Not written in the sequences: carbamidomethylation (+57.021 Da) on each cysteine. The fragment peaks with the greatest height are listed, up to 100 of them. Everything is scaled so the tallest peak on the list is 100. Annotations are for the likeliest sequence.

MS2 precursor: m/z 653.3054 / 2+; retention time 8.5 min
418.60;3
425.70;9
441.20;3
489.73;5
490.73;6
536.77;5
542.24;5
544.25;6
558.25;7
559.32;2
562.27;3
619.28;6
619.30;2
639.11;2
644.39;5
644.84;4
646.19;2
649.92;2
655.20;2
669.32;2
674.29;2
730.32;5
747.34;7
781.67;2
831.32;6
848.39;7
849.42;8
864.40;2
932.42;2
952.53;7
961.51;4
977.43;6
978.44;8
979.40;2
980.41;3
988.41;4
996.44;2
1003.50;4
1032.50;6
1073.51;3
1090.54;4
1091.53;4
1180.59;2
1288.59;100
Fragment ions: {"b(4)-NH3": 441.20, "b(9)-H2O 2+": 489.73, "b(5)-NH3": 542.24, "y(4)-H2O": 544.25, "y(4)": 562.27, "y(5)": 619.28, "b(6)-H2O": 669.32, "y(6)-NH3": 730.32, "y(6)": 747.34, "y(7)": 848.39, "y(8)": 977.43, "b(9)-H2O": 978.44, "b(9)-NH3": 979.40, "b(9)": 996.44, "y(9)-NH3": 1073.51}
Interpretation: QSIETQGHDYK - 0.99
Molecular formula: C55H84N16O21 | Precursor mass error: -2.6 ppm | Explained intensity: 25% | Bonds covered: 6 of 10 | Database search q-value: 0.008 | Neutral mass: 1304.596 Da

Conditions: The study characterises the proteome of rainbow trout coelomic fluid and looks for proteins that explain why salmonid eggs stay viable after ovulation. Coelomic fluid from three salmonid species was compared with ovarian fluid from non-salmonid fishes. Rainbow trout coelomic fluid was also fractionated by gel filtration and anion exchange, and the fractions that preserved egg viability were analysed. Sample conditions: organism: Oncorhynchus mykiss. The enzyme used for digestion was trypsin. Instrument used: timsTOF Pro.